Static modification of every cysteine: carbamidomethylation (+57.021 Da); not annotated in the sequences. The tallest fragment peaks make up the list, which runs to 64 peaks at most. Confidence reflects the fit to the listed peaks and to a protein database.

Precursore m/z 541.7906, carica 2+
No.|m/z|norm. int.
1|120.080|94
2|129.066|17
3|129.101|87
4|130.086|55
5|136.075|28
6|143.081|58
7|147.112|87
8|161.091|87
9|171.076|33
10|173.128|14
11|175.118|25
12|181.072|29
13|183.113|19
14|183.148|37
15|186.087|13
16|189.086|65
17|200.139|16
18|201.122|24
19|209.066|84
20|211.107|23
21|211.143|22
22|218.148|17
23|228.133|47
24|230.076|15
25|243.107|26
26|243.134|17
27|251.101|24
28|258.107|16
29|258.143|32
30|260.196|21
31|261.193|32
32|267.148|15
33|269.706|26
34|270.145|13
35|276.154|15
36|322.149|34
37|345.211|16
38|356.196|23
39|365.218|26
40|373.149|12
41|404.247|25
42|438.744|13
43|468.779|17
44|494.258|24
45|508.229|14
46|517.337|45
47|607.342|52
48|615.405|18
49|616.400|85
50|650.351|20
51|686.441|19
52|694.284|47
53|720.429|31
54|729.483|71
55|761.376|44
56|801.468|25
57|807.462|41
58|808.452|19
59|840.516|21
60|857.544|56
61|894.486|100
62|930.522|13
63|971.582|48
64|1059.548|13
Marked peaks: 147.112: y1, 218.148: y2, 365.218: y3, 494.258: y4, 607.342: y5, 720.429: y6, 807.462: y7, 894.486: y8, 189.086: b2, 129.101: y1-H2O, 130.086: y1-NH3, 200.139: y2-H2O, 201.122: y2-NH3, 438.744: y8-H2O++, 171.076: b2-H2O, 258.107: b3-H2O, 161.091: a2, 120.080: imm(F)
Assignment: STSSLLEFAK [99%]
Precursor error: +1.0 ppm
Source protein: Exoribonuclease phosphorolytic domain-containing protein (exos-4.2, Q9N4P9)
Location: 210-219
Species: Caenorhabditis elegans
Measured neutral mass: 1081.567 Da
Stretches of unproven order: S1-T2

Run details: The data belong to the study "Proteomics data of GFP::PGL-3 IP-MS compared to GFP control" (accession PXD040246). The sample comes from Caenorhabditis elegans. Conditions of this sample: material: embryos; treatment: heat stress (26 °C); extract: GFP-Trap immunoprecipitation. The sample was digested using trypsin. Tandem mass spectra were obtained on Orbitrap Exploris 480 by means of HCD fragmentation.